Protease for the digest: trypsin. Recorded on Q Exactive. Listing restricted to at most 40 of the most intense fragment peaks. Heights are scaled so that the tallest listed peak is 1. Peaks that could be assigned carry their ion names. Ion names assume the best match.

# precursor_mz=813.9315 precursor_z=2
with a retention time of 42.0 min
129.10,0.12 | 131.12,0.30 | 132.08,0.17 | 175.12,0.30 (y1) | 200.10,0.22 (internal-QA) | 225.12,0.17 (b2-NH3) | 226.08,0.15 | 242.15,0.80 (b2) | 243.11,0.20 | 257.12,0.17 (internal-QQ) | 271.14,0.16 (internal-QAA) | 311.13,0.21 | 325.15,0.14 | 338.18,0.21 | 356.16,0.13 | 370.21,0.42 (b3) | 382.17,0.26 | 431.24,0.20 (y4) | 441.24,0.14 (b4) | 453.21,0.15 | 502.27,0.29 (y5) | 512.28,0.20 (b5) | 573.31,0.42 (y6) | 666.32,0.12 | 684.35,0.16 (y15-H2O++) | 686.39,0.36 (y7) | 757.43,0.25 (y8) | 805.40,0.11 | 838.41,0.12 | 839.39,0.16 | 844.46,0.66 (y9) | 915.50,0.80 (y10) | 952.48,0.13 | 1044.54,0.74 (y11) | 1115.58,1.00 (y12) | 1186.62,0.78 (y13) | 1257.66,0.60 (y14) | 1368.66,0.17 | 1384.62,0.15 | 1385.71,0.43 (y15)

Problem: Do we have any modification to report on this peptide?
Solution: Nope.

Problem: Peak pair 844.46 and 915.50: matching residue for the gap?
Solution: The gap amounts to 71.04; the matching residue is alanine (A) at residue mass 71.04.

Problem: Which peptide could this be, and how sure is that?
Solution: LQQAAAEASALAAGQAR [very strong]

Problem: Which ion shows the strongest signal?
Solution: The annotation at m/z 1115.58 is y12, which stands for the last 12 residues (AEASALAAGQAR), charge 1+.

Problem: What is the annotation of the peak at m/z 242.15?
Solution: mz=242.15; ion=b2; description=the first 2 residues (LQ), charge 1+